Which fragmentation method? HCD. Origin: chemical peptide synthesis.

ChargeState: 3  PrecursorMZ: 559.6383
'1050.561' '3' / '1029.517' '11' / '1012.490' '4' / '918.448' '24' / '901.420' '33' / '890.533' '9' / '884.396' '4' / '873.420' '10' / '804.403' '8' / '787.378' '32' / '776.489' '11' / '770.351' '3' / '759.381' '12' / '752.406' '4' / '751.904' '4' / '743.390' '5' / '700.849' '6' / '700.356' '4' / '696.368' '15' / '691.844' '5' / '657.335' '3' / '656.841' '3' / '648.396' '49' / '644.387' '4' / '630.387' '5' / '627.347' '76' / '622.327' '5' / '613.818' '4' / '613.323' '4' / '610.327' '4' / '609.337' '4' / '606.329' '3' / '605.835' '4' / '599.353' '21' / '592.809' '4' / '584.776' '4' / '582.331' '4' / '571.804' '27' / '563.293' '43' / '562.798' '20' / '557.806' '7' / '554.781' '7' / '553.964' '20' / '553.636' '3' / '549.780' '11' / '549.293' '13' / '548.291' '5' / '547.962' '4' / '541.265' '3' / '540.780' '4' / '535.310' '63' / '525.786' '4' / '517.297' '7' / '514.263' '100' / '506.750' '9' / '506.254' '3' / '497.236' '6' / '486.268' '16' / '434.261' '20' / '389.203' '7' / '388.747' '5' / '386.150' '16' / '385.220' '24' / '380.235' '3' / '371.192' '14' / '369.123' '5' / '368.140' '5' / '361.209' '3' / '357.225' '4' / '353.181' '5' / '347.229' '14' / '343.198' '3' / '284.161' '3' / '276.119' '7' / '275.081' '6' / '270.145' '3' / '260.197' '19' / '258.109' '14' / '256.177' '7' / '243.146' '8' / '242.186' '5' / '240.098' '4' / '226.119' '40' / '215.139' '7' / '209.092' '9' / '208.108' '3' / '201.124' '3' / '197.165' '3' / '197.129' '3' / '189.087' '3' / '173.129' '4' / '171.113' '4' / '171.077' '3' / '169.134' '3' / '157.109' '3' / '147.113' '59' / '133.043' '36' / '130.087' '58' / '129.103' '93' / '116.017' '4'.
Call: RVEELC[Carbamidomethyl]NKITSSLK
ID confidence: almost certain, 99%
Modified residues: carbamidomethylation on C6; Formula: C70H125N21O24S; Theoretical neutral mass: 1675.8927 Da; Share of listed intensity explained: 80%; Residues the ladder does not order: R1-V2
Assigned peaks:
* 514.263 = b4
* 129.103 = y1-H2O
* 627.347 = b5
* 535.310 = y5
* 147.113 = y1
* 130.087 = y1-NH3
* 648.396 = y6
* 563.293 = b9-NH3^2
* 133.043 = imm(C(cam))
* 901.420 = b7
* 787.378 = b6
* 571.804 = b9^2
* 385.220 = b3
* 599.353 = a5
* 562.798 = b9-H2O^2
* 434.261 = y4
* 553.964 = p-NH3^3
* 260.197 = y2
* 486.268 = a4
* 258.109 = int. TSS-H2O
* 347.229 = y3
* 759.381 = a6
* 776.489 = y7
* 1029.517 = b8
* 506.750 = b8-NH3^2
* 890.533 = y8
* 243.146 = int. NK
* 215.139 = int. IT
* 389.203 = int. ITSS
* 517.297 = y5-H2O
* 276.119 = int. TSS
* 256.177 = b2
* 497.236 = b4-NH3
* 275.081 = int. C[Carbamidomethyl]N
* 700.849 = b12-NH3^2
* 622.327 = b10^2
* 630.387 = y6-H2O
* 242.186 = y2-H2O
* 388.747 = y7^2
* 582.331 = y10^2
* 173.129 = int. SL-CO
* 609.337 = b5-H2O
* 1012.490 = b8-NH3
* 357.225 = a3
* 613.818 = b10-NH3^2
* 525.786 = y9^2
* 752.406 = y13-H2O^2 13C
* 751.904 = y13-H2O^2
* 884.396 = b7-NH3
* 610.327 = b5-NH3
* 700.356 = b12-H2O^2
* 613.323 = b10-H2O^2
* 197.129 = int. IT-H2O
* 189.087 = int. TS
* 506.254 = b8-H2O^2
* 553.636 = p-H2O^3
* 657.335 = b11-NH3^2
* 656.841 = b11-H2O^2
* 380.235 = y7-NH3^2
* 770.351 = b6-NH3
* 201.124 = int. SL
* 171.077 = int. TS-H2O
* 1050.561 = y9